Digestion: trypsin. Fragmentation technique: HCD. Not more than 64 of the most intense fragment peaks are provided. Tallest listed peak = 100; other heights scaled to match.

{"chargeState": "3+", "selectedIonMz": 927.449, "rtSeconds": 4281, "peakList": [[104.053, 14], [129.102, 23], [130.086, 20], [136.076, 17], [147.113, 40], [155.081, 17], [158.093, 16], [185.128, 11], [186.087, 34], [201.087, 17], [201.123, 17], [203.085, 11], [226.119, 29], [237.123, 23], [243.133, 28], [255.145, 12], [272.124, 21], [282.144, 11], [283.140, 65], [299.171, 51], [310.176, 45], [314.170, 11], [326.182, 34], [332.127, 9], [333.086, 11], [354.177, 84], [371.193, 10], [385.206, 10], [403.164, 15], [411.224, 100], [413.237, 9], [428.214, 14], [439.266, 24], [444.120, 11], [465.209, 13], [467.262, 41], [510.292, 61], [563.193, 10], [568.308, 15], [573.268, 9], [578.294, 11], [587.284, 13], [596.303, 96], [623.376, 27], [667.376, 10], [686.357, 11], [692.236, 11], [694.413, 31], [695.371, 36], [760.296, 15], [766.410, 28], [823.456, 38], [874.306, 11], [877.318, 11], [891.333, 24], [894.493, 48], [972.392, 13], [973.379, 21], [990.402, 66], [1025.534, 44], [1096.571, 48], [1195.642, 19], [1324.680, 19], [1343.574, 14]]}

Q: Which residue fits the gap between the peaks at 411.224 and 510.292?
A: With a residue mass of 99.068, valine (V) matches the gap of 99.068.

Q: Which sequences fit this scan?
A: NAIEDGC[Carbamidomethyl]MVPGAGAIEVAMAEALVTYK
Confidence in the match: confident

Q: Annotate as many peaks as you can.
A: y1 (147.113), y2 (310.176), y3 (411.224), y4 (510.292), y5 (623.376), y6 (694.413), y7 (823.456), y8 (894.493), y9 (1025.534), y10 (1096.571), y11 (1195.642), y12 (1324.680), b2 (186.087), b3 (299.171), b4 (428.214), b7 (760.296), b8 (891.333), b9 (990.402), b14 (1343.574), y1-H2O (129.102), y1-NH3 (130.086), b3-NH3 (282.144), b8-NH3 (874.306), b9-H2O (972.392), b9-NH3 (973.379), a2 (158.093), internal-PG (155.081), internal-AI (185.128), internal-AE (201.087), internal-VT (201.123), internal-AM (203.085), internal-PGA (226.119), internal-IE (243.133), internal-AEA (272.124), internal-PGAG (283.140), internal-AIE (314.170), internal-MAE (332.127), internal-DGC[Carbamidomethyl] (333.086), internal-PGAGA (354.177), internal-GAIE (371.193), internal-AEAL (385.206), internal-AMAE (403.164), internal-AIEV (413.237), internal-PGAGAI (467.262), immonium M (104.053), immonium Y (136.076)